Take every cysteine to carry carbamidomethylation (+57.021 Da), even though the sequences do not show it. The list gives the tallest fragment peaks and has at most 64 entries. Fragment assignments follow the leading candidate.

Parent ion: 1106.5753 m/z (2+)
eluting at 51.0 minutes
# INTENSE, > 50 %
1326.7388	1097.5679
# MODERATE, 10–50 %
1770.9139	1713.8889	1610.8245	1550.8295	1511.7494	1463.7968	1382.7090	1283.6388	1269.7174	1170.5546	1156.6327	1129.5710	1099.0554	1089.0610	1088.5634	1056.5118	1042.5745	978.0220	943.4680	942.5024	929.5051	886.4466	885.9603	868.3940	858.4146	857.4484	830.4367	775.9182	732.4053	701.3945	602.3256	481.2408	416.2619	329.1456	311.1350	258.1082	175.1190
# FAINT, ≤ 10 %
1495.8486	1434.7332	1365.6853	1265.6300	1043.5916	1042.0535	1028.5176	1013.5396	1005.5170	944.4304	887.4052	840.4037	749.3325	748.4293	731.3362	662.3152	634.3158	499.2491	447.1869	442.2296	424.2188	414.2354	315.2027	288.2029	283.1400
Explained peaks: y1 (175.1190), b3 (258.1082), y2 (288.2029), b4-H2O (311.1350), b4 (329.1456), a5 (414.2354), y3 (416.2619), b5-H2O (424.2188), b5 (442.2296), b6-H2O (481.2408), b6 (499.2491), y5 (602.3256), a7 (634.3158), b7 (662.3152), y6 (701.3945), b8-H2O (731.3362), y13 2+ (732.4053), y14 2+ (775.9182), y7 (830.4367), y15 2+ (857.4484), b9-H2O (868.3940), y16 2+ (885.9603), y8 (929.5051), y17 2+ (942.5024), y18 2+ (978.0220), y19 2+ (1013.5396), a11 (1028.5176), y20 2+ (1042.0535), b11 (1056.5118), prec-H2O 2+ (1097.5679), y10 (1156.6327), b12 (1170.5546), b13-H2O (1265.6300), y11 (1269.7174), b13 (1283.6388), y12 (1326.7388), b14-NH3 (1365.6853), b14 (1382.7090), y13 (1463.7968), b15 (1511.7494), y14 (1550.8295), b16 (1610.8245), y15 (1713.8889), y16 (1770.9139)
Peptide matches:
1. EGAALGYSHGLNIVEVGEQIR - 0.99
Modifications: none
Calculated mass: 2211.1284 Da
Precursor error: +3.5 ppm
Intensity explained: 80%
Bond coverage: 19 of 20
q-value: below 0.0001
Protein: Ketol-acid reductoisomerase (NADP(+)) (ilvC, Q7MYK9)
Protein positions: 124-144
Organism: Photorhabdus laumondii
Observed mass: 2211.136 Da
Order not fixed by the main ion series: G17-E18

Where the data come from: The sample material stems from Photorhabdus laumondii. The peptides come from proteins digested with trypsin. Data acquired on Q Exactive.